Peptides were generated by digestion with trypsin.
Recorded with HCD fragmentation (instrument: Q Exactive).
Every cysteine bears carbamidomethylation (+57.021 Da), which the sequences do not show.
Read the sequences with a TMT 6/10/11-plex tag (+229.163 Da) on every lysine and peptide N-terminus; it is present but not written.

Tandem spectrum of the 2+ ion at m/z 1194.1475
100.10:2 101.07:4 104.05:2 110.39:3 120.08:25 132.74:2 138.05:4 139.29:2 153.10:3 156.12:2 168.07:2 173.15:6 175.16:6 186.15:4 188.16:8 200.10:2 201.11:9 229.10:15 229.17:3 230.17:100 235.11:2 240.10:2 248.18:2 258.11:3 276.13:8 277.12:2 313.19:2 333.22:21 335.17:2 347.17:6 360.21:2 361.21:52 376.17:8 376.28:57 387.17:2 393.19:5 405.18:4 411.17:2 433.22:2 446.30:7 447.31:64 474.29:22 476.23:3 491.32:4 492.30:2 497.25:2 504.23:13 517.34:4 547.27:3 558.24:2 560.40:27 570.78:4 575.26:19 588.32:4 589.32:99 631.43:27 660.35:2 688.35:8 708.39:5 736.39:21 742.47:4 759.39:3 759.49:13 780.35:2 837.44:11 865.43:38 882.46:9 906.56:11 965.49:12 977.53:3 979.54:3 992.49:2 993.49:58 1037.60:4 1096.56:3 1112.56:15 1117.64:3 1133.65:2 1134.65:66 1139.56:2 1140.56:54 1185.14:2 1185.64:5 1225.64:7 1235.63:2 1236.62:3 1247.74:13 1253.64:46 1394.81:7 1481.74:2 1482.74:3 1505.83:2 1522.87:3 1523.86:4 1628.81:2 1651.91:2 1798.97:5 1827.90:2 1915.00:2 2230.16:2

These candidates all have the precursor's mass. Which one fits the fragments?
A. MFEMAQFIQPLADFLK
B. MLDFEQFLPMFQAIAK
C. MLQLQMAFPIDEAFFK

The answer is MLDFEQFLPMFQAIAK, option B. b and y ions matched: 2 for A, 24 for B and 3 for C.

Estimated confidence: almost certain
Explained peaks: 376.28 y1, 447.31 y2, 560.40 y3, 631.43 y4, 759.49 y5, 906.56 y6, 1037.60 y7, 1134.65 y8, 1247.74 y9, 1394.81 y10, 1522.87 y11, 1651.91 y12, 1798.97 y13, 361.21 b1, 474.29 b2, 589.32 b3, 736.39 b4, 865.43 b5, 993.49 b6, 1140.56 b7, 1253.64 b8, 1481.74 b10, 1628.81 b11, 1827.90 b13, 742.47 y5-NH3, 1117.64 y8-NH3, 1505.83 y11-NH3, 1235.63 b8-H2O, 1236.62 b8-NH3, 333.22 a1, 446.30 a2, 708.39 a4, 837.44 a5, 965.49 a6, 1112.56 a7, 1225.64 a8, 1185.14 parent-H2O++, 1185.64 parent-NH3++, 200.10 internal QA, 201.11 internal PM-CO, 229.10 internal PM, 240.10 internal EQ-H2O, 258.11 internal EQ, 276.13 internal QF, 277.12 internal FE, 313.19 internal QAI, 347.17 internal FQA, 376.17 internal PMF, 387.17 internal FEQ-H2O, 405.18 internal FEQ, 504.23 internal PMFQ, 575.26 internal PMFQA, 688.35 internal PMFQAI, 101.07 immonium Q, 104.05 immonium M, 120.08 immonium F, 230.17 cleaved tag, 1482.74 b10 iso1, 1523.86 y11 iso1